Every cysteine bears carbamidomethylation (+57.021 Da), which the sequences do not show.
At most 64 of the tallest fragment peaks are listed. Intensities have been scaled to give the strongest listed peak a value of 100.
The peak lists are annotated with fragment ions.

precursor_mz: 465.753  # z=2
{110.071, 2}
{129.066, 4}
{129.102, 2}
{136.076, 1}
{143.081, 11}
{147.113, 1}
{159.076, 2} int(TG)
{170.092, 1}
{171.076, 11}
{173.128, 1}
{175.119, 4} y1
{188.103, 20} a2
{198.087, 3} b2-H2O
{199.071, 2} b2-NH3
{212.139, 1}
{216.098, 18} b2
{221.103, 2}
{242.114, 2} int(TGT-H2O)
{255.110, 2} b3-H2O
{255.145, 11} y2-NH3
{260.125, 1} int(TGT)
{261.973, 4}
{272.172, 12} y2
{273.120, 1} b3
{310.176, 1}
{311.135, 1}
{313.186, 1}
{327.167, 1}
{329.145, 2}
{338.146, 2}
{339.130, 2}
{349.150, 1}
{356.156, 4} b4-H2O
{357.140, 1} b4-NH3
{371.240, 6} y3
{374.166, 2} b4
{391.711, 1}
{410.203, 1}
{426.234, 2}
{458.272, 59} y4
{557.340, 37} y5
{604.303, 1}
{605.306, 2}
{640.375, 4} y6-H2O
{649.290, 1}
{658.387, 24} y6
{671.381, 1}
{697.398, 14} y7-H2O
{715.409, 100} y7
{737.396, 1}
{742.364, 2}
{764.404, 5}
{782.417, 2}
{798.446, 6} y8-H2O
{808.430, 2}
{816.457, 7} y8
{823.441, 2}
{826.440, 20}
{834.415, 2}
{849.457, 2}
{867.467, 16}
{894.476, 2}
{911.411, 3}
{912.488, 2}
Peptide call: NTGTVSVPR
Conf.: near certain
Modified residues: none | Calculated mass: 929.4930 Da | Intensity explained: 73% | Backbone bonds with an ion: 8 of 8 | Order taken from the database: none

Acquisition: The protease used was trypsin. Spectra from Orbitrap Exploris 480.